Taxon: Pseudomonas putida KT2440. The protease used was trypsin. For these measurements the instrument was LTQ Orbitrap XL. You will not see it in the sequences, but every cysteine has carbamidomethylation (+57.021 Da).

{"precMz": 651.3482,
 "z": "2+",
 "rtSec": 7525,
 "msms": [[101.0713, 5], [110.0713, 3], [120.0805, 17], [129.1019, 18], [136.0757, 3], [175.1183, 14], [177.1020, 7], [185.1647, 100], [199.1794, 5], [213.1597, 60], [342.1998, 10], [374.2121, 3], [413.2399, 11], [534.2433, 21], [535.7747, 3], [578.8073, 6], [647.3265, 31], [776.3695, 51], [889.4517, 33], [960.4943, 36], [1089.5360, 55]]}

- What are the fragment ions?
  y1 175.1183 | y3 374.2121 | y4 534.2433 | y5 647.3265 | y6 776.3695 | y7 889.4517 | y8 960.4943 | y9 1089.5360 | b2 213.1597 | b3 342.1998 | b4 413.2399 | a2 185.1647 | Q immonium 101.0713

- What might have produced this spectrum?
  IVQ[Deamidated]ALELCAQR (firm, 99%)

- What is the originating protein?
  Small ribosomal subunit protein uS4 (rpsD, Q88QL2), residues 155 to 165.